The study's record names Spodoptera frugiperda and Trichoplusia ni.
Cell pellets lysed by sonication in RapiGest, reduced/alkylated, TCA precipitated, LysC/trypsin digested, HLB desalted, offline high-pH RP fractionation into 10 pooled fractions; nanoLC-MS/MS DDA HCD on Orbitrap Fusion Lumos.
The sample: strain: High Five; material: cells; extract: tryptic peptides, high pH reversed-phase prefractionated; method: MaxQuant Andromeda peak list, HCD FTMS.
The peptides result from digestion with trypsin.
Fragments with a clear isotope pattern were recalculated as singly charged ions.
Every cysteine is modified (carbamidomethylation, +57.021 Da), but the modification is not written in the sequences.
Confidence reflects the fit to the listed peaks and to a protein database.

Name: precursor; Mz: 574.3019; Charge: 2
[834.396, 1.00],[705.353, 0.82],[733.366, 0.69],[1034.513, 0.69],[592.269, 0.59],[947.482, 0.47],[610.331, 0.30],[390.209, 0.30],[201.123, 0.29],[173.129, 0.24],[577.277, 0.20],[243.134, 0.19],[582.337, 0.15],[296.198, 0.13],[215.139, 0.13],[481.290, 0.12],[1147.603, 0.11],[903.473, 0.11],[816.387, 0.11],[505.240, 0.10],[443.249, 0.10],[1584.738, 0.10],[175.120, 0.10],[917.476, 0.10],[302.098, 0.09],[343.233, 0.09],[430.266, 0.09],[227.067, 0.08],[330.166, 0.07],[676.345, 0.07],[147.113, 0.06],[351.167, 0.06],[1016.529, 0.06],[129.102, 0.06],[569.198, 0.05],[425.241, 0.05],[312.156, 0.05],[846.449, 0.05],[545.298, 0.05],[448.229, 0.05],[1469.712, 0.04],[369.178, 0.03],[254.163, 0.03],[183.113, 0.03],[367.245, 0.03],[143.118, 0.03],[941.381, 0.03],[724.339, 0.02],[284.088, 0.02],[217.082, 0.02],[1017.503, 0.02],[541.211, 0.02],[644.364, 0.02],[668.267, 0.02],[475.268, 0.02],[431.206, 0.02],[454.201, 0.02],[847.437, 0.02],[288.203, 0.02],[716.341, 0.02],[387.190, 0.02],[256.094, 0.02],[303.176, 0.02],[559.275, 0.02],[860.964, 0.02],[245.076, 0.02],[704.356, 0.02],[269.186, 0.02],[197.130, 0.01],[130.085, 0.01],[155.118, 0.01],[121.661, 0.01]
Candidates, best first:
* ISLELSDSGAR (prob. 0.50)
* ISIELSDSGAR (prob. 0.50)
These differ only by I and L, which have the same mass.
Neutral mass: 1146.589 Da
Identified fragments (first sequence):
173.129 → a2
175.120 → y1
183.113 → b2-H2O
201.123 → b2
215.139 → internal-LE-CO
243.134 → internal-LE
296.198 → b3-H2O
303.176 → y3
312.156 → internal-SLE-H2O
330.166 → internal-SLE
390.209 → y4
425.241 → b4-H2O
443.249 → b4
505.240 → y5
592.269 → y6
705.353 → y7
816.387 → y8-H2O
834.396 → y8
947.482 → y9
1034.513 → y10
1147.603 → parent